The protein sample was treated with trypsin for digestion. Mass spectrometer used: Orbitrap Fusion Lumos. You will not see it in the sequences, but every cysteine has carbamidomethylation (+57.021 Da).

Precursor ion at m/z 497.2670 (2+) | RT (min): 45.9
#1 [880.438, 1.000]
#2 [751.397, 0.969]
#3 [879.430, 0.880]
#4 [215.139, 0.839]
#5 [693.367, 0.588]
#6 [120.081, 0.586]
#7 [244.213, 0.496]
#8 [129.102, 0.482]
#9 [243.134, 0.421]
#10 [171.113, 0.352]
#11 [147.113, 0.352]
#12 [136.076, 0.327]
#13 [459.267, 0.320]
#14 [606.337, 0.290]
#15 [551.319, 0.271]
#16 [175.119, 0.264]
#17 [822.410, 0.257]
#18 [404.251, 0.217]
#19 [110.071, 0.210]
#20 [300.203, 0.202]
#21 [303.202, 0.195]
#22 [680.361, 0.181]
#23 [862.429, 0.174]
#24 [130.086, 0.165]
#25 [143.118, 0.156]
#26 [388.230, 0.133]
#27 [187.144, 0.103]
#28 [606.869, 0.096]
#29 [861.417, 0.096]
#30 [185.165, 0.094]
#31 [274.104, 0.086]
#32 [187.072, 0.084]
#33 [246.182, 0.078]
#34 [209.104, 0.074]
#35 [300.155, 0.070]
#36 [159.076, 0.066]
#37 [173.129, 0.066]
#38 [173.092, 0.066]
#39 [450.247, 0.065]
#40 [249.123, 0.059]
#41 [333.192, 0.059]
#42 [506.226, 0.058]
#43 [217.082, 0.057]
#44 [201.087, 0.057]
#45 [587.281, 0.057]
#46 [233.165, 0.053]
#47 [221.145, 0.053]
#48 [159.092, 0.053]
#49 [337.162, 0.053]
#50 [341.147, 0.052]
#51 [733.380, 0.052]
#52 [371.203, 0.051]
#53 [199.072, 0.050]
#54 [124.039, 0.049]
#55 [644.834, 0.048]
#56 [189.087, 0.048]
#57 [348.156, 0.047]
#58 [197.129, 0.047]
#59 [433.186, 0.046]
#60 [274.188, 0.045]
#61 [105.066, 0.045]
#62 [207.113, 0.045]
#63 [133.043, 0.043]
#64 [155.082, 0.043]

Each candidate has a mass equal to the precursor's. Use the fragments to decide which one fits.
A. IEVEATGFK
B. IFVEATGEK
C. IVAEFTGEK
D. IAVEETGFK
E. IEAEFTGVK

E.

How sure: secure
Labelled peaks: 120.081 imm(F); 129.102 y1-H2O; 130.086 y1-NH3; 147.113 y1; 159.076 int(TG); 173.092 int(EA-CO); 201.087 int(EA); 215.139 a2; 243.134 b2; 246.182 y2; 249.123 int(FT); 303.202 y3; 348.156 int(AEF); 404.251 y4; 551.319 y5; 680.361 y6; 751.397 y7; 862.429 y8-H2O; 880.438 y8